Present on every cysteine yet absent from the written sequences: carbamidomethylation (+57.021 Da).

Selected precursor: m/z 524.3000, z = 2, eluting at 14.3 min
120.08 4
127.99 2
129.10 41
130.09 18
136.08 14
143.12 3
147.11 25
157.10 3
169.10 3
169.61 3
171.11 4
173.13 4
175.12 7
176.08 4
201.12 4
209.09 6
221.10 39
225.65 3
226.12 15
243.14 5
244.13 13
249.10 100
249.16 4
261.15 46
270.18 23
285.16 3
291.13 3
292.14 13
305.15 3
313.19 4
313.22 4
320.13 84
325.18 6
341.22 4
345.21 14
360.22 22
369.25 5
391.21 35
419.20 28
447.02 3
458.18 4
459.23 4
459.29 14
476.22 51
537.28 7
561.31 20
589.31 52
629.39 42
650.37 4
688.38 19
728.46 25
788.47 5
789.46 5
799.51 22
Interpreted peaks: {"y1 +K": 147.11, "y2 +N": 261.15, "y3 +V": 360.22, "y4 +V": 459.29, "y6 +GI": 629.39, "y7 +V": 728.46, "y8 +A": 799.51, "b2 +(-17.03)-QH": 249.10, "b3 +A": 320.13, "b4 +V": 419.20, "b5 +G": 476.22, "b6 +I": 589.31, "b7 +V": 688.38, "y1-H2O": 129.10, "y1-NH3": 130.09, "y2-H2O": 243.14, "y2-NH3": 244.13, "a2": 221.10, "a3": 292.14, "a4": 391.21, "a6": 561.31, "internal-AV-CO": 143.12, "internal-VG": 157.10, "internal-AV": 171.11, "internal-VGI": 270.18, "internal-VVN": 313.19, "internal-AVGI": 341.22, "internal-VGIV": 369.25}
Candidates:
1. (-17.03)-QHAVGIVVNK (confidence 99%)
PTMs: cyclisation to pyroglutamate on the N-terminus
Theoretical neutral mass: 1046.5873 Da
Mass error: -1.7 ppm
Bond coverage: 8 of 9
Protein match: Large ribosomal subunit protein eL21 (RPL21, P46778)
Precursor neutral mass: 1046.585 Da

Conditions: The sample was prepared from Homo sapiens. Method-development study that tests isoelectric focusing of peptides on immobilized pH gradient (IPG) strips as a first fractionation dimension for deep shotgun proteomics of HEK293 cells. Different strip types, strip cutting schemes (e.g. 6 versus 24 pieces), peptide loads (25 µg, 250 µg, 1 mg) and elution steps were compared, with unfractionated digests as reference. Conditions of this sample: run type: fraction series; strain: HEK293; material: cells; fraction: 22. Fragmentation | HCD.